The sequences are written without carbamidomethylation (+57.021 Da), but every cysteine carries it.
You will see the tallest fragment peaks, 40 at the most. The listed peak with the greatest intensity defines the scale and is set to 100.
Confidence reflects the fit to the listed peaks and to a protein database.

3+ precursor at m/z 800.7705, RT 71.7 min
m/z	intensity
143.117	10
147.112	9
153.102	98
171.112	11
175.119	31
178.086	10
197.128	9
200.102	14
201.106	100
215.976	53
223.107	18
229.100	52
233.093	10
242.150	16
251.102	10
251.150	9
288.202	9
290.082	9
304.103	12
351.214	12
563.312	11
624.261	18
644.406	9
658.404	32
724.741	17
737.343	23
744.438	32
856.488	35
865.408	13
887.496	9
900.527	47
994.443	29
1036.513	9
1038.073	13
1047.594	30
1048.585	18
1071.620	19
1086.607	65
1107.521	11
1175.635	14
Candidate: PMPPRPPLPNQQFGVSLQQLR (confidence 90%)
Elemental formula: C108H174N32O28S; Precursor error: +0.0 ppm; Backbone bonds with an ion: 7 of 20; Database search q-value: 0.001; Protein: Rho GTPase activating protein 1 (ARHGAP1, A0AAA9SMB1); Location: 240-260; Species: Bos taurus; Order not shown by the fragments: P1-M2, P4-Q12, G14-V15, S16-Q19
Fragment assignments:
y_1	175.119
a_2	201.106
b_2	229.100
int(LQ)	242.150
y_2	288.202
int(PPR)	351.214
int(PPRPPL)	658.404
y_19 3+	724.741
y_6	744.438
y_8	900.527
y_18 2+	1038.073
y_9	1047.594
y_19 2+	1086.607

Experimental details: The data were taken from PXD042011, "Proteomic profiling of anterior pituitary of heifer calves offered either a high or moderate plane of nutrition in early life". The sample was sourced from Bos taurus. Experimental condition: material: anterior pituitary; time: 21 weeks of age. enzyme=trypsin. Data were collected with HCD fragmentation on Q Exactive HF.